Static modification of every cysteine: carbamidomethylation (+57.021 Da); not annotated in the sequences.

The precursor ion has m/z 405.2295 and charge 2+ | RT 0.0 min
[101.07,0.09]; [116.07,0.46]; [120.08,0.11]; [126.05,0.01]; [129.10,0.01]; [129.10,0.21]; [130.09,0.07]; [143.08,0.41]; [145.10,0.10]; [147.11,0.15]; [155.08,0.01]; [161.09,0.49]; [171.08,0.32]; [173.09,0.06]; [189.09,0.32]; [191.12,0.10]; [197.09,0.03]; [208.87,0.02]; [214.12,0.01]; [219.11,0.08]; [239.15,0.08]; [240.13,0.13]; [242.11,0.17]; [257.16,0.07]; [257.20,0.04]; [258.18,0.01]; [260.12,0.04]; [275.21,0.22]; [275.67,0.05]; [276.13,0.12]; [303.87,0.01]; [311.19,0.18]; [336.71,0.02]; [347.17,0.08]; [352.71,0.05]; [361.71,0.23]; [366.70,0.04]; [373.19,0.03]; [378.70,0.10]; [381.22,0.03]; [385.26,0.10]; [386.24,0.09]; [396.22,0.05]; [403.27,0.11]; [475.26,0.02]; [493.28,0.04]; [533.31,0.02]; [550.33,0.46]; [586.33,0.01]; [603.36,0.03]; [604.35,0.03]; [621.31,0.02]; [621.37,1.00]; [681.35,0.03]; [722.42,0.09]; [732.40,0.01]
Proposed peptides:
1. STAFQKK 99%
Mods: none | Calculated mass: 808.4443 Da | Matched intensity: 78% | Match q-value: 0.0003 | Taxon: Homo sapiens | Measured neutral mass: 808.444 Da | Order not fixed by the main ion series: none
Interpreted peaks:
621.37: y5
161.09: a2
550.33: y4
171.08: b2-H2O
189.09: b2
361.71: y6²⁺
275.21: y2
129.10: y1-H2O
311.19: y5²⁺
242.11: b3-H2O
147.11: y1
276.13: int(FQ)
120.08: Imm-F
403.27: y3
191.12: int(AF-CO)
145.10: int(TA-CO)
385.26: y3-H2O
386.24: y3-NH3
101.07: Imm-Q
722.42: y6
347.17: int(AFQ)
219.11: int(AF)
130.09: y1-NH3
257.16: int(QK)
173.09: int(TA)
396.22: p-H2O²⁺
275.67: y4²⁺
352.71: y6-H2O²⁺
257.20: y2-H2O
260.12: b3
604.35: y5-NH3
475.26: int(AFQK)
533.31: y4-NH3
155.08: int(TA-H2O)
258.18: y2-NH3

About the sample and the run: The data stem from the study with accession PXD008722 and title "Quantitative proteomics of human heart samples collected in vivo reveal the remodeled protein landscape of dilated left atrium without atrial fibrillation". The sample is from Homo sapiens. Sample details: material: right atrium biopsy; clinical group: mitral valve regurgitation; fraction: 12. Peptides were produced with trypsin as the protease. Setup: Q Exactive, HCD.